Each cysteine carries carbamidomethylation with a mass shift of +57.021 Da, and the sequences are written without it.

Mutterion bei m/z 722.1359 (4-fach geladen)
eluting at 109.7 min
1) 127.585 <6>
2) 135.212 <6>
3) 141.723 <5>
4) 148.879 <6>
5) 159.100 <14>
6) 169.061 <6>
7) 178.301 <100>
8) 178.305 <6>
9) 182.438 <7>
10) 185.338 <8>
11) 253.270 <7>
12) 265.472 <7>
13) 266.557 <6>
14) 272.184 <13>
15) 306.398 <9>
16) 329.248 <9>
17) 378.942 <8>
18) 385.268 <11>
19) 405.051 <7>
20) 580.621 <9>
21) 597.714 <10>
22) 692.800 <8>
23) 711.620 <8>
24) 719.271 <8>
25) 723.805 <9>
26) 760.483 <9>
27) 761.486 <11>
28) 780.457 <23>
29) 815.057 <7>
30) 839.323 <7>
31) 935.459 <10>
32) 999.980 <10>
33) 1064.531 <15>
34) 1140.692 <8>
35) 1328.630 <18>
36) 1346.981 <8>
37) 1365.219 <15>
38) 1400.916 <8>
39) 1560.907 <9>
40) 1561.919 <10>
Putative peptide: ADTQTYQPYNKDWIKEKIYVLLR
Assignment confidence: 90%
Elemental formula: C134H205N33O38 | Calculated monoisotopic mass: 2884.5123 Da | Precursor mass error: +0.7 ppm | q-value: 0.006 | Source protein: Enhancer of rudimentary homolog (ERH, P84090) | Protein's organism: Homo sapiens | Neutral mass: 2884.514 Da | Order not shown by the fragments: A1-K11, D12-K15, I18-V20
Labelled peaks: z1 159.10 | z2 272.18 | z3 385.27 | z6 760.48 | z6+H 761.49 | z12++ 780.46 | c15++ 935.46 | c16++ 999.98 | z12+H 1560.91 | z12+H M+1 1561.92

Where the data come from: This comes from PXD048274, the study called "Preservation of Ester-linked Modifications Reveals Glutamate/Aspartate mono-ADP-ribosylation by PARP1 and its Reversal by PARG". Sample: Homo sapiens. Recorded for this sample: strain: U2OS; material: cells; genotype: HPF1 knockout; treatment: hydrogen peroxide; dose: 2 mM; time: 10 min; extract: nuclear soluble fraction, mono-ADP-ribose peptide enrichment. The protease here was trypsin. The measurements used Orbitrap Fusion Lumos as the mass spectrometer and ETD for fragmentation.